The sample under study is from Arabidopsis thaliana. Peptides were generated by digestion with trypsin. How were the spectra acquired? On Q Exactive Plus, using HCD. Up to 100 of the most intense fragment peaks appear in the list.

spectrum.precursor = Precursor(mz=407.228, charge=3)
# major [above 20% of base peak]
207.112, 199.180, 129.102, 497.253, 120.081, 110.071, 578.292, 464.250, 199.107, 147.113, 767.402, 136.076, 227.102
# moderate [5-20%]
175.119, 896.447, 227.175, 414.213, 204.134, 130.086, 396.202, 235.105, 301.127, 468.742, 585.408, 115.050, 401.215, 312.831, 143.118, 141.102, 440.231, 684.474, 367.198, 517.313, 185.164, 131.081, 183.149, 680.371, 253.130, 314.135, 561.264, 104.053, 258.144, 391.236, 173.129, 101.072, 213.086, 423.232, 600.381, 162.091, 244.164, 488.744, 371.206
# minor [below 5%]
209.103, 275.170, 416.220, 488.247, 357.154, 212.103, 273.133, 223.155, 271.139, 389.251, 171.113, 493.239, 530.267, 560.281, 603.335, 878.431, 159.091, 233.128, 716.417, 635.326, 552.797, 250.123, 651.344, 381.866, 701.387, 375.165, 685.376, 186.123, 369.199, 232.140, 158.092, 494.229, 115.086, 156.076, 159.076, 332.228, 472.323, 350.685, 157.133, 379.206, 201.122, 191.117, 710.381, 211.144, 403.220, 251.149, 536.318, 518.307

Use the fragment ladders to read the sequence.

The precursor m/z of 407.228 at charge 3+ translates to a neutral mass of 1218.662 Da.

Reading the y ions from the C-terminus, with water plus a proton (19.018) as the start:
y1 147.113: +128.095 = K
y2 275.170: +128.057 = Q
y 517.313: +242.143 = a gap, perhaps E + L/I, or K + N
y 680.371: +163.058 = Y
y 767.402: +87.031 = S
y 896.447: +129.045 = E
MH+ minus the last y ion: 323.22 = an unresolved gap

Partial sequence: [gap 323.22]ESY[gap 242.143]QK.

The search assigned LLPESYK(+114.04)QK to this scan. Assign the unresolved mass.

LLP weighs 323.221, for the gap of 323.22.
K(+114.04) weighs 242.138, for the gap of 242.143.
The whole peptide comes to 1218.661 Da, against 1218.662 measured.

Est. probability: 99%
Fragment assignments: 147.113 (y1), 275.170 (y2), 517.313 (y3), 680.371 (y4), 767.402 (y5), 896.447 (y6), 497.253 (y7 2+), 227.175 (b2), 129.102 (y1-H2O), 130.086 (y1-NH3), 258.144 (y2-NH3), 878.431 (y6-H2O), 488.247 (y7-H2O 2+), 488.744 (y7-NH3 2+), 464.250 (b7-H2O 2+), 199.180 (a2), 314.135 (int(PES)), 493.239 (int(SYK(+114.04))), 101.072 (immonium Q), 136.076 (immonium Y)